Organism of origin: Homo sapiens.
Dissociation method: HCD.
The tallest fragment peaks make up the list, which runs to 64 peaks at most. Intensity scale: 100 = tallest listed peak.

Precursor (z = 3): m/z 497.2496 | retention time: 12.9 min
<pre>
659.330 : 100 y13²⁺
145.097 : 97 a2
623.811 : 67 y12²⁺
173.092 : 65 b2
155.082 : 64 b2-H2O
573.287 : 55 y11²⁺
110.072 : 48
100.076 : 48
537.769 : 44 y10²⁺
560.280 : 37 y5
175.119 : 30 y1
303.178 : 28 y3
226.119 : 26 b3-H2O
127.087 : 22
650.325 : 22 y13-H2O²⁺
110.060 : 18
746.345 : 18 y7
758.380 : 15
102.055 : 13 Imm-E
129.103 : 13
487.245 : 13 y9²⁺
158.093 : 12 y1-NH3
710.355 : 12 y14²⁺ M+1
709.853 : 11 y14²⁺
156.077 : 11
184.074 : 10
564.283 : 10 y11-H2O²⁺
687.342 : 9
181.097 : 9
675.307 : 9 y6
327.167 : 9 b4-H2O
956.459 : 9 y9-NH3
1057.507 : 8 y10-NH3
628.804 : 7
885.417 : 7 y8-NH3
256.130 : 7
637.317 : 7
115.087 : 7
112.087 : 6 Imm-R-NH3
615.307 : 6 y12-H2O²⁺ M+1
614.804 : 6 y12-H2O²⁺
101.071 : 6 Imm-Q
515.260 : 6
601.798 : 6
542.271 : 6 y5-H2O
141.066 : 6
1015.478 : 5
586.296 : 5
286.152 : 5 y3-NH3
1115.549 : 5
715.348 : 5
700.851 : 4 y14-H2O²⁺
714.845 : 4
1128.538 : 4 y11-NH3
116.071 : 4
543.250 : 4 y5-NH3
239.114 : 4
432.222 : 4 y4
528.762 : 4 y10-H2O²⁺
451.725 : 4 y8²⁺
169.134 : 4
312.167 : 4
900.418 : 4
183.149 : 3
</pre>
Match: ATATATARADQEGAR
Confidence in the match: very strong
Also possible: none
Calculated monoisotopic mass: 1488.7281 Da; Error: -0.7 ppm; Share of listed intensity explained: 74%; Protein match: Intercellular adhesion molecule 3 (ICAM3, P32942); Protein positions: 276-290; Organism: Homo sapiens; Order not shown by the fragments: G13-A14